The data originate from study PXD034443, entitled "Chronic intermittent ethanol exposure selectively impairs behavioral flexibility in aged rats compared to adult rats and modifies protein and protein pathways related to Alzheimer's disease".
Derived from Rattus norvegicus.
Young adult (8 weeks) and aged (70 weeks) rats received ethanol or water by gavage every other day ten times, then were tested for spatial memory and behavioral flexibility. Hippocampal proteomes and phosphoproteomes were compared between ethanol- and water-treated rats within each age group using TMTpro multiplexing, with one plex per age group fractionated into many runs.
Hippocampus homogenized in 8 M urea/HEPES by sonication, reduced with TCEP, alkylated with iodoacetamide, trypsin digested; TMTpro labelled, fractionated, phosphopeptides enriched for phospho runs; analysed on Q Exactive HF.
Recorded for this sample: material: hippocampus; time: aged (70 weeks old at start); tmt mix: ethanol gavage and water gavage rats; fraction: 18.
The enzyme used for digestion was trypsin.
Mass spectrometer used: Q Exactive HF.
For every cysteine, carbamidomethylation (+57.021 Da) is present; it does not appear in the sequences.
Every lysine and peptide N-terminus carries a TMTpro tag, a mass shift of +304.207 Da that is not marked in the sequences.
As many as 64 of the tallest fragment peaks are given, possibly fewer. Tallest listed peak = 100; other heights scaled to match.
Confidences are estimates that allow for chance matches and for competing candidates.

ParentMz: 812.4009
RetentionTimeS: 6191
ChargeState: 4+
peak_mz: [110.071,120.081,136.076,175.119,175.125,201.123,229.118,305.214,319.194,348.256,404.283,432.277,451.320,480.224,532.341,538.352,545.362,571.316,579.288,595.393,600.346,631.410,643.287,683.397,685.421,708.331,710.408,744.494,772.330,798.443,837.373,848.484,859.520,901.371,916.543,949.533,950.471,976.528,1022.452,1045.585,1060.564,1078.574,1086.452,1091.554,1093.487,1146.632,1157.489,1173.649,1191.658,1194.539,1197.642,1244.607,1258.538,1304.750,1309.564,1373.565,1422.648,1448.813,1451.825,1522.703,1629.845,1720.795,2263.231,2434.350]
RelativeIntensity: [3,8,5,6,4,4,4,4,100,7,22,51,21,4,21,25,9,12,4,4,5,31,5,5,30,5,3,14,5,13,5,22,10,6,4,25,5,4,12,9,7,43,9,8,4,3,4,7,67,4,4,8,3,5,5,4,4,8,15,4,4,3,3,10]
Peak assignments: 136.076 is imm Y; 175.119 is y1; 305.214 is tag ion; 480.224 is y4; 532.341 is b2; 579.288 is y5-CH4SO; 631.410 is b3; 643.287 is y5; 708.331 is y6-CH4SO; 744.494 is b4; 772.330 is y6; 837.373 is y7-CH4SO; 859.520 is b5; 901.371 is y7; 916.543 is b6; 1022.452 is y9-CH4SO; 1045.585 is b7; 1086.452 is y9; 1093.487 is y10-CH4SO; 1146.632 is b8; 1157.489 is y10; 1194.539 is y21++; 1258.538 is y11; 1309.564 is y12-CH4SO; 1373.565 is y12; 1422.648 is y13-CH4SO; 1629.845 is b12-H2O
Possible sequences:
  QVVIDGETCLLDILDTAGQEEYSAM[Oxidation]R (0.98)
Calculated mass: 3245.5757 Da | Precursor mass error: -0.4 ppm | Cleavages seen: 16 of 25 | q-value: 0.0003 | Measured neutral mass: 3245.574 Da | Stretches of unproven order: Q1-V2, C9-L14, G18-Q19, S23-M25